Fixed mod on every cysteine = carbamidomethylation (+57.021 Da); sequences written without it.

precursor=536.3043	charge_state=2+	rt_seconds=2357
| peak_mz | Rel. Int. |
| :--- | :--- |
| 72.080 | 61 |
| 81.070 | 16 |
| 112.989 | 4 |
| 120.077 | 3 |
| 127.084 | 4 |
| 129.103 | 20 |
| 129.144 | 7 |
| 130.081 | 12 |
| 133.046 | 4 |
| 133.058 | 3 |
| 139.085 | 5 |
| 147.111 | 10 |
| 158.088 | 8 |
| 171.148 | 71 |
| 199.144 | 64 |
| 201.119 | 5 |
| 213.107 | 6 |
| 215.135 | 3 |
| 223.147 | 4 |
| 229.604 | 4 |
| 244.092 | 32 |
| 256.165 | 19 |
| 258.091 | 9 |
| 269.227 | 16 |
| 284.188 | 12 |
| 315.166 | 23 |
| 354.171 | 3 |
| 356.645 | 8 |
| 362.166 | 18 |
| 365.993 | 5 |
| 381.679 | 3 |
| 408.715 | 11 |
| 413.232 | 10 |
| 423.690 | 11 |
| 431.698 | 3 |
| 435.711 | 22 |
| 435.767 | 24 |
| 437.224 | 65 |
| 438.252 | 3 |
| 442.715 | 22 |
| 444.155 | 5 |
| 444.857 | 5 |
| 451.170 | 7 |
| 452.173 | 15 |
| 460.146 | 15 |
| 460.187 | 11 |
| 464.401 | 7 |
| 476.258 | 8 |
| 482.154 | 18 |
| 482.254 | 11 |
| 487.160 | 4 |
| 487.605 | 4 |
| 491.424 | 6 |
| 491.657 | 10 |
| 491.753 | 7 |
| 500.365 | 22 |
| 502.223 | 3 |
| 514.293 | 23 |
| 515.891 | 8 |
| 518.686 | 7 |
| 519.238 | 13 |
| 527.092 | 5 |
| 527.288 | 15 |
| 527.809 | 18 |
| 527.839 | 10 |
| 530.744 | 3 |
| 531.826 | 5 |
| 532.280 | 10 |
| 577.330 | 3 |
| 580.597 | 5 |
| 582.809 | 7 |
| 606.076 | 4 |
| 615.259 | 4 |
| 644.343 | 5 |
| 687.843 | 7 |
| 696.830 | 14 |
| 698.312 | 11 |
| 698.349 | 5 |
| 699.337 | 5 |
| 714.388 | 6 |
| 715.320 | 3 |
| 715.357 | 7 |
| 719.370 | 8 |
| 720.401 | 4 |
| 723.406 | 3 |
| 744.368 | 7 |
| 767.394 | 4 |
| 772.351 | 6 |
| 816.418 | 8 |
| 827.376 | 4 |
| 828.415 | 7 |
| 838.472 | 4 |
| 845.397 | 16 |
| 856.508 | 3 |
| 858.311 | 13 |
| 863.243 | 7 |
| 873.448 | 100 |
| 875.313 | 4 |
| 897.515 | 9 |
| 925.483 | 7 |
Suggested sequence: VVGPCEVAIK (favoured)
Peak assignments:
873.448: y8
171.148: a2
437.224: y8^2
199.144: b2
72.080: imm(V)
256.165: b3
527.288: precursor-18^2
408.715: y7^2
147.111: y1
816.418: y7
719.370: y6
925.483: b9
444.155: internal-GPCE

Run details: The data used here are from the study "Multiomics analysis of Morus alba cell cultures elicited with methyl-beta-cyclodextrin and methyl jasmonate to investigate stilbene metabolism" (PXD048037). The sample derives from Morus alba. Recorded for this sample: material: suspension culture cells; extract: total protein, phenol extraction, tryptic digest; time: 48 h. Digestion: trypsin. Note that the data were acquired on 6550 iFunnel Q-TOF LC/MS with CID fragmentation.